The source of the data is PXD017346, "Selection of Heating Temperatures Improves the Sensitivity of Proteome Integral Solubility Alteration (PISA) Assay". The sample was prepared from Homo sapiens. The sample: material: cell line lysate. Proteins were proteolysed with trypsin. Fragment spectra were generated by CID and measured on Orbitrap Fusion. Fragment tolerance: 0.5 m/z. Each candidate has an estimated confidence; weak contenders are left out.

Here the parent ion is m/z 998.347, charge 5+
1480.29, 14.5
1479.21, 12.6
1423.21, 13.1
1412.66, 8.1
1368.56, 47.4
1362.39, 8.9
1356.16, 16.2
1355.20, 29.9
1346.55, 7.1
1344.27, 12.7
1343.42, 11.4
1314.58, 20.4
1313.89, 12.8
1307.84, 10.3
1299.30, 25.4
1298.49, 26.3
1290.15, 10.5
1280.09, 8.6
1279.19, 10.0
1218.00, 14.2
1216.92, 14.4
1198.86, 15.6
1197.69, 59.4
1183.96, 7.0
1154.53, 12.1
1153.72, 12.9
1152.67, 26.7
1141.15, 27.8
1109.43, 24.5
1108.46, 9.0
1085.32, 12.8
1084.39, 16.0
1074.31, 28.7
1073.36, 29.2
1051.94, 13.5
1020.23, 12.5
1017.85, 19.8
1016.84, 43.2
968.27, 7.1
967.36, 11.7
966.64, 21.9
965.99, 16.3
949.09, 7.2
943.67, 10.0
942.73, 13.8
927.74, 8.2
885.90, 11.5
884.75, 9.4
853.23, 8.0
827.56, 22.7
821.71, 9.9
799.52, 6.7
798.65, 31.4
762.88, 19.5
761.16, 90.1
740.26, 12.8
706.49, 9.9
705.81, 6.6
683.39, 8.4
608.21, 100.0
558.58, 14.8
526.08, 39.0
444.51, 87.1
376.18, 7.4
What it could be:
#1 (+229.16)-K(+229.16)NPFGLVPVLENSQGQLIYESAITC(+57.02)EYLDEAYPGK(+229.16)K(+229.16)	99%
Theoretical neutral mass: 4986.6864 Da
From protein: Glutathione S-transferase omega-1 (GSTO1, P78417)
Residues: 66-101
Organism: Homo sapiens
Order not fixed by the main ion series: K1-P3, F4-L6, P8-V9, L10-G15, S21-A22, C25-E26, Y27-A31, P33-K35
Matched peaks: 376.18 y1 | 444.51 y4++ | 526.08 y5++ | 558.58 b6++ | 608.21 b7++ | 683.39 b2-H2O or y8++ | 705.81 b9++ | 798.65 b3 | 799.52 b3 13C | 821.71 y10++ | 965.99 y12++ | 1016.84 y13++ | 1020.23 b15++ | 1073.36 y14++ | 1084.39 b16++ | 1197.69 b18++ or b7-NH3 | 1216.92 y17++ | 1279.19 b19++ | 1298.49 y18++ | 1343.42 b20++ | 1346.55 y19-NH3++